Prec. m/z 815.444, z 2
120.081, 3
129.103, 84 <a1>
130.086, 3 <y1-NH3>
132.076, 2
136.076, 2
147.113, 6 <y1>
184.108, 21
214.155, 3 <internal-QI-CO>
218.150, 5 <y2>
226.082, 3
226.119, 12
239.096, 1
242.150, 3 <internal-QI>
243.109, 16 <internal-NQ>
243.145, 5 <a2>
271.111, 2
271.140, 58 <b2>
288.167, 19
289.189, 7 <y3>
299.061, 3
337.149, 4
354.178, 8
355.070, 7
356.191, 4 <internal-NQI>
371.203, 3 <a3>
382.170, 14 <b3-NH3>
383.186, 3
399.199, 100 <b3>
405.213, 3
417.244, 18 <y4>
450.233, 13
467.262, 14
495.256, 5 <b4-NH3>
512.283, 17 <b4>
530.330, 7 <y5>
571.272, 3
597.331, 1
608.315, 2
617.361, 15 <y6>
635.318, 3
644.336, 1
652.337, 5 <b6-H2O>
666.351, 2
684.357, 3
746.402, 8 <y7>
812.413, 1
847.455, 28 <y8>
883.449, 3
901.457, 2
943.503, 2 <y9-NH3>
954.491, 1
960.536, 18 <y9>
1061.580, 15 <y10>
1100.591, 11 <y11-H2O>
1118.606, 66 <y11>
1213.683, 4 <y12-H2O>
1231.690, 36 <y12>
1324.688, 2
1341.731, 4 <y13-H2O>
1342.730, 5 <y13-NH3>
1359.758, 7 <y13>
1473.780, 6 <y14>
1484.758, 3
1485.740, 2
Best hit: [+57.0215]-VNQIGTLTESIQAAK (65%)
Measured neutral mass: 1628.873 Da

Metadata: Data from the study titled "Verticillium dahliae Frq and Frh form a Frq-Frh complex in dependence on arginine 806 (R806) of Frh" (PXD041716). The sample analysed here came from Verticillium dahliae JR2. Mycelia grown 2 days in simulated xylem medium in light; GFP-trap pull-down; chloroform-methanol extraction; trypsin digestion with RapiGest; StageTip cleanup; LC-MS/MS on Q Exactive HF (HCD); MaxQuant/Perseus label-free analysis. The proteins underwent trypsin digestion. The experiment used Q Exactive HF as its mass spectrometer. Processing: isotope clusters collapsed and converted to charge 1; other peaks left as measured.